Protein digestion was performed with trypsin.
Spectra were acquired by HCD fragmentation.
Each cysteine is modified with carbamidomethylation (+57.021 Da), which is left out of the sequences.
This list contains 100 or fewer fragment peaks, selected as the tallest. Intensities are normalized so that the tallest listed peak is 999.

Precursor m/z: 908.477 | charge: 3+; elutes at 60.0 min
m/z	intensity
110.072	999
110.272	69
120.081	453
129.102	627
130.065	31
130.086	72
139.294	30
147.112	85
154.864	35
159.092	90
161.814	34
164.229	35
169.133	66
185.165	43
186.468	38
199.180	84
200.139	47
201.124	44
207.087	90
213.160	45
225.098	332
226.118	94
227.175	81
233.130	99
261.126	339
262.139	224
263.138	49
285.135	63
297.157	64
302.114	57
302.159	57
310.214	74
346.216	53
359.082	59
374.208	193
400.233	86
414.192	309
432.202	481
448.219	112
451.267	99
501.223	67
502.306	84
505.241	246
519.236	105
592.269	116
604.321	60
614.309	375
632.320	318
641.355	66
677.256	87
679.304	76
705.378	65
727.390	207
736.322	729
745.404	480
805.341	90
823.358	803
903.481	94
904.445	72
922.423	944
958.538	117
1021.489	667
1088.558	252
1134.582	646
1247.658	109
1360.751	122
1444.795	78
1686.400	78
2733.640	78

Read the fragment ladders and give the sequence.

Precursor: m/z 908.477; charge: 3+; neutral mass: 2722.409 Da.

y series, reading in from the C-terminus, initial value water plus a proton (19.018):
y1 147.112: +128.094 = K
y2 262.139: +115.027 = D
y3 448.219: +186.080 = W
y4 505.241: +57.022 = G
y5 592.269: +87.028 = S
y6 679.304: +87.035 = S
y7 736.322: +57.018 = G
y8 823.358: +87.036 = S
y9 922.423: +99.065 = V
y10 1021.489: +99.066 = V
y11 1134.582: +113.093 = L/I
y12 1247.658: +113.076 = L/I
y13 1360.751: +113.093 = L/I
From the final y ion to the full peptide (MH+): 1362.67 = an open gap

Start at 1.007 (a proton) and follow the b series from the N-terminus:
b? 432.202: +431.195 = an open gap
b? 519.236: +87.034 = S
b? 632.320: +113.084 = L/I
b? 745.404: +113.084 = L/I
b? 903.481: +158.077 = a gap consistent with A + S, or G + T
b? 1088.558: +185.077 = a gap consistent with A + N, or G + Q

Joining the ladders at b 1088.558 and y 1360.751: 275.11 = a gap consistent with F + Q, or K + M(+15.99)

Together the steps give <431.195>SLL<158.077><185.077><275.11>LLLVVSGSSGWDK, with each open stretch written as its mass. Mass does not tell L from I, so L stands for either.

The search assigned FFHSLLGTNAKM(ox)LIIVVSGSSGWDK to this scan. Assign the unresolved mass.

FFH accounts for the 431.195 gap (calc. 431.196).
GT accounts for the 158.077 gap (calc. 158.069).
NA accounts for the 185.077 gap (calc. 185.080).
KM(ox) accounts for the 275.11 gap (calc. 275.130).
Calculated mass 2722.415 Da; observed 2722.409 Da.

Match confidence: firm, 99%
Peak labels: Imm-H (110.072); Imm-F (120.081); y1-H2O (129.102); y1-NH3 (130.086); y1 (147.112); Imm-W (159.092); IV-CO internal (185.165); LL-CO internal (199.180); AK internal (200.139); SL internal (201.124); HS-H2O internal (207.087); IV internal (213.160); HS internal (225.098); LL internal (227.175); M(ox)L-CO internal (233.130); M(ox)L internal (261.126); y2 (262.139); FH internal (285.135); WD internal (302.114); M(ox)LI internal (374.208); b3-H2O (414.192); b3 (432.202); y3 (448.219); HSLL internal (451.267); b4-H2O (501.223); KM(ox)LI internal (502.306); y4 (505.241); b4 (519.236); y5 (592.269); a5 (604.321); b5-H2O (614.309); b5 (632.320); y6 (679.304); b6-H2O (727.390); y7 (736.322); b6 (745.404); y8-H2O (805.341); y8 (823.358); b8 (903.481); y9 (922.423); y10 (1021.489); b10 (1088.558); y11 (1134.582); y12 (1247.658); y13 (1360.751)